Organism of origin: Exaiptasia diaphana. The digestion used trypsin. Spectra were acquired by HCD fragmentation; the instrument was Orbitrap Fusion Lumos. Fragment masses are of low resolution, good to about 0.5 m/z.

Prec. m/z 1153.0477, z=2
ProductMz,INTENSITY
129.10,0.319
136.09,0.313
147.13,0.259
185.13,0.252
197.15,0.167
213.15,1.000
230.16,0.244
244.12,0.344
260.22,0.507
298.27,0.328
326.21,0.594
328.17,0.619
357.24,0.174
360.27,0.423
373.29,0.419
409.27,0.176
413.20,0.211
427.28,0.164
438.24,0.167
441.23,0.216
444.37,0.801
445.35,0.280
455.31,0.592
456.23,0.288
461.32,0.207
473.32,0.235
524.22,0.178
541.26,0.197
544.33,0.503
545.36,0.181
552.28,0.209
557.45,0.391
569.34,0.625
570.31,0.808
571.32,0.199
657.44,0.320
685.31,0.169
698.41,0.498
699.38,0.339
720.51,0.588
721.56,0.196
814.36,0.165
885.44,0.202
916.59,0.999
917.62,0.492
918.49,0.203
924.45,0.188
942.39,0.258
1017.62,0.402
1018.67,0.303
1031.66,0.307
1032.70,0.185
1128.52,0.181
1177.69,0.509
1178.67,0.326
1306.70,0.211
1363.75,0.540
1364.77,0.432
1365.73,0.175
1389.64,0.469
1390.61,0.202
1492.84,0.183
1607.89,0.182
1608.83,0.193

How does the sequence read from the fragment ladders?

Precursor (2+) at m/z 1153.0477: neutral mass 2304.081 Da.

From the C-terminus, the y series, with water plus one proton (19.018) as its origin:
y1 147.13: +128.11 = K/Q
y2 260.22: +113.09 = L/I
y3 373.29: +113.07 = L/I
y4 444.37: +71.08 = A
y5 557.45: +113.08 = L/I
y6 720.51: +163.06 = Y
y8 916.59: +196.08 = maybe P + V; order not shown
y9 1017.62: +101.03 = T
y10 1177.69: +160.07 = C(+57.02)
y11 1306.70: +129.01 = E
y12 1363.75: +57.05 = G
y13 1492.84: +129.09 = E
y14 1607.89: +115.05 = D
From the last y ion up to MH+: 697.20 = a gap, not read here

Start at 1.007 (a proton) and follow the b series from the N-terminus:
b(n) 129.10: +128.09 = maybe K/Q, or A + G; order not shown
b(n) 244.12: +115.02 = D
b(n) 456.23: +212.11 = maybe D + P, or L/I + V; order not shown
b(n) 569.34: +113.11 = L/I
b(n) 698.41: +129.07 = E
b(n) 942.39: +243.98 = maybe D + E, or F + P, or L/I + M, or M(+15.99) + P; order not shown
b(n) 1128.52: +186.13 = maybe W, or A + D, or E + G, or S + V; order not shown
b(n) 1389.64: +261.12 = maybe C(+57.02) + T, or F + N, or M(+15.99) + N; order not shown

Reading, N- to C-terminus: <gap 128.09>D<gap 212.11>LEDEGEC(+57.02)T<gap 196.08>YLALL(K/Q) (unresolved stretches are given as masses). Each L may be isoleucine.

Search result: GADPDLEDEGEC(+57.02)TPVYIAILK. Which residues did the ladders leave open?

GA accounts for the 128.09 gap (calc. 128.059).
PD accounts for the 212.11 gap (calc. 212.080).
PV accounts for the 196.08 gap (calc. 196.121).
The whole peptide comes to 2304.083 Da, against 2304.081 measured.

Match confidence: 99%
Identified fragments: 129.10 [b2] | 136.09 [imm. Y] | 147.13 [y1] | 244.12 [b3] | 260.22 [y2] | 373.29 [y3] | 427.28 [y4-NH3] | 438.24 [b5-H2O] | 444.37 [y4] | 445.35 [y4 iso1] | 456.23 [b5] | 541.26 [a6] | 552.28 [b6-NH3] | 557.45 [y5] | 569.34 [b6] | 698.41 [b7] | 720.51 [y6] | 721.56 [y6 iso1] | 916.59 [y8] | 917.62 [y8 iso1] | 924.45 [b9-H2O] | 942.39 [b9] | 1017.62 [y9] | 1018.67 [y9 iso1] | 1031.66 [y18++] | 1128.52 [b11] | 1177.69 [y10] | 1178.67 [y10 iso1] | 1306.70 [y11] | 1363.75 [y12] | 1364.77 [y12 iso1] | 1389.64 [b13] | 1390.61 [b13 iso1] | 1492.84 [y13] | 1607.89 [y14] | 1608.83 [y14 iso1]